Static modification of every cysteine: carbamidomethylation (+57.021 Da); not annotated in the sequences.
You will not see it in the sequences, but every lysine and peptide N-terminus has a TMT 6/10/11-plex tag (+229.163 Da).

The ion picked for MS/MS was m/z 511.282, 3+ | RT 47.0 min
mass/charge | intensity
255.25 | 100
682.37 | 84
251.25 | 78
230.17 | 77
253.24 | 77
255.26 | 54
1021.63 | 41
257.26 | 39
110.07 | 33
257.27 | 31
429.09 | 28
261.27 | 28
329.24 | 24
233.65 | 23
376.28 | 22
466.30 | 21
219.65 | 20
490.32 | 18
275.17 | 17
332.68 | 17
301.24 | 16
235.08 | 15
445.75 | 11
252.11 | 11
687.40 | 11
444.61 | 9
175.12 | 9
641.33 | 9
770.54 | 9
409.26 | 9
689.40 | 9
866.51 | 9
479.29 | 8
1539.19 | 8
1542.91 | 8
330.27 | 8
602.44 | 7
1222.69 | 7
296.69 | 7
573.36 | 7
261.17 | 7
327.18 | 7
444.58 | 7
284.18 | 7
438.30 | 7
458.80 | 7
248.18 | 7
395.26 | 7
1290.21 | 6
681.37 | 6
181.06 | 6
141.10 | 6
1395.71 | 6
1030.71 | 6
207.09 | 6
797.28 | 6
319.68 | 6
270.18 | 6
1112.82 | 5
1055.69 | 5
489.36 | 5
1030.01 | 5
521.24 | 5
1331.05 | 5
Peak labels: 110.07 is imm H, 230.17 is whole tag, 233.65 is b2++, 275.17 is b3-H2O++, 284.18 is b3++, 301.24 is a1, 329.24 is b1, 332.68 is b4-H2O++, 376.28 is y1, 438.30 is a2, 466.30 is b2, 490.32 is y2, 573.36 is y3-CH4SO, 682.37 is b4, 687.40 is y4-CH4SO
Proposed peptide: VHTDVNM[Oxidation]NK
Est. probability: 0.98
Formula: C59[13C]8H112N16[15N]2O20S
Calculated mass: 1530.8230 Da
Bonds covered: 6 of 8
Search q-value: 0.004
Source protein: NADPH--cytochrome P450 reductase (POR, A0A3Q2CN51)
Species: Cyprinodon variegatus

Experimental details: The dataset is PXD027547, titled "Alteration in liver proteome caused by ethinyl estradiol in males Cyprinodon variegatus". The sample derives from Cyprinodon variegatus. The peptides result from digestion with trypsin. Which instrument? LTQ Orbitrap Elite.